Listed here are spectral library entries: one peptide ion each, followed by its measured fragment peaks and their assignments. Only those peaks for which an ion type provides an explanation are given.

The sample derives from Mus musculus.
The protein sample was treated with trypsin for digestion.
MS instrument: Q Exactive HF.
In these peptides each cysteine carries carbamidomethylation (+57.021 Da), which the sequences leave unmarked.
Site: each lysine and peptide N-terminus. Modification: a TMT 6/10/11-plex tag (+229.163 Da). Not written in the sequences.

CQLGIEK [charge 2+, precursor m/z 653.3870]
101.072 3 Imm-Q
102.056 3 Imm-E
230.171 100 whole tag
362.206 14 a1
376.276 28 y1
390.201 22 b1
487.309 3 y2-H2O
490.265 11 a2
505.319 17 y2
518.260 26 b2
603.350 7 a3
618.402 5 y3
631.343 11 b3
675.427 15 y4
688.366 20 b4
773.454 6 a5
788.511 8 y5
801.452 11 b5
899.543 4 y6-NH3
916.567 3 y6
930.494 7 b6
Assignment confidence: 0.99

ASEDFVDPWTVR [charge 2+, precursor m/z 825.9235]
112.088 5 Imm-R-NH3
120.081 8 Imm-F
158.093 9 y1-NH3
159.092 3 Imm-W
173.129 4 int. TV-CO
175.119 30 y1
201.124 3 int. TV
230.171 49 whole tag
256.145 9 int. PW-CO
273.213 15 a1
274.188 4 y2
284.140 12 int. PW
301.208 17 b1
358.208 3 y3-NH3
360.245 3 a2
367.177 5 int. PWT-H2O
385.188 9 int. PWT
388.240 5 b2
489.289 5 a3
517.283 6 b3
632.310 35 b4
640.357 5 y5-H2O
641.342 8 y5-NH3
658.368 100 y5
751.386 4 a5
779.379 16 b5
878.449 7 b6
975.463 2 b7-H2O
993.475 28 b7
Assignment confidence: 0.99

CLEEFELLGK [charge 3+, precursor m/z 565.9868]
102.056 29 Imm-E
120.081 59 Imm-F
230.171 36 whole tag
249.124 3 int. EF-CO
277.119 7 int. EF
362.203 5 a1
376.276 19 y1
390.201 19 b1
433.298 100 y2
475.293 4 a2
503.286 16 b2
546.382 37 y3
604.335 6 a3
632.329 34 b3
659.466 9 y4
733.378 15 a4
761.372 76 b4
880.447 10 a5
908.440 28 b5
1009.488 10 a6
1037.483 32 b6
1150.560 3 b7
Assignment confidence: 0.99

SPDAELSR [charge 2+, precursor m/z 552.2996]
102.056 11 Imm-E
112.087 21 Imm-R-NH3
158.093 31 y1-NH3
175.119 96 y1
230.171 100 whole tag
245.125 16 y2-NH3
262.151 8 y2
284.125 11 int. PDA
289.208 24 a1
317.203 37 b1
358.209 6 y3-NH3
375.236 22 y3
413.167 22 int. PDAE
529.283 51 b3
543.297 5 prec-H2O++
575.316 60 y5
600.321 24 b4
701.369 20 a5
729.363 51 b5
787.396 23 y7
842.447 7 b6
Assignment confidence: 0.99

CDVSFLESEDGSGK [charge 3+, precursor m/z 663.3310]
102.056 25 Imm-E
120.081 92 Imm-F
145.061 3 int. GS
173.056 3 int. DG
189.088 18 int. ES-CO
199.072 20 int. ES-H2O
215.139 7 int. LE-CO
217.083 18 int. ES
227.067 9 int. ED-H2O
230.171 61 whole tag
235.108 3 int. SF
243.134 10 int. LE
245.077 4 int. ED
280.175 5 y4-H2O++
332.109 4 int. SED
362.207 4 a1
376.276 29 y1
390.202 12 b1
433.298 67 y2
505.229 77 b2
520.331 27 y3
559.342 7 y4-H2O
576.302 7 a3
577.352 60 y4
604.297 43 b3
673.319 59 b4-H2O
674.371 6 y5-H2O
691.330 100 b4
692.381 35 y5
803.412 5 y6-H2O
810.404 41 a5
820.388 29 b5-H2O
838.399 75 b5
908.455 8 y7
923.488 6 a6
951.483 17 b6
1080.530 7 b7
Assignment confidence: 0.99